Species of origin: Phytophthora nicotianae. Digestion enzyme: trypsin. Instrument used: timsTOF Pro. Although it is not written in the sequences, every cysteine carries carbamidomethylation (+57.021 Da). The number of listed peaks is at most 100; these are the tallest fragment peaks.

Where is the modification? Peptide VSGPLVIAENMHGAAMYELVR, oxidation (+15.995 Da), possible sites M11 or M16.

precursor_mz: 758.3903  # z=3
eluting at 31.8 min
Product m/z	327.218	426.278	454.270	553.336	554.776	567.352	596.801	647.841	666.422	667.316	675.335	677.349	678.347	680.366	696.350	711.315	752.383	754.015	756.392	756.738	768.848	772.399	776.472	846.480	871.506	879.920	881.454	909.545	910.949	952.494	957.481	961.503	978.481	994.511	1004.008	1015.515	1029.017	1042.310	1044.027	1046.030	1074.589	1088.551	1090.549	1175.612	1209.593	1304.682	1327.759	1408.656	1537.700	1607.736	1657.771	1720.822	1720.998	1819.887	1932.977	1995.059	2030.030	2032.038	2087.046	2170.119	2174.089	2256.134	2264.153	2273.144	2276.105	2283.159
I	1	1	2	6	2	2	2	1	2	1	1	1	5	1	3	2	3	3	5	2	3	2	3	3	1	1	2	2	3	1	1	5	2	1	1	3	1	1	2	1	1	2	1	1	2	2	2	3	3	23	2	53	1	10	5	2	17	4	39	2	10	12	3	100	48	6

For y7 at 881.454 and y8 at 952.494, M11 gives a match and placement on M16 gives none. The site turns out to be M11: VSGPLVIAENM[+15.9949]HGAAMYELVR.

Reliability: almost certain, 98%
What each peak is:
2273.144: precursor
1720.822: y15
2087.046: y19
1607.736: y14
2030.030: y18
1819.887: y16
2174.089: y20
553.336: b6
1932.977: y17
752.383: precursor-H2O³⁺
768.848: y13²⁺
696.350: y19³⁺
1015.515: y18²⁺
881.454: y7
666.422: b7
1044.027: y19²⁺
454.270: b5
952.494: y8
677.349: y18³⁺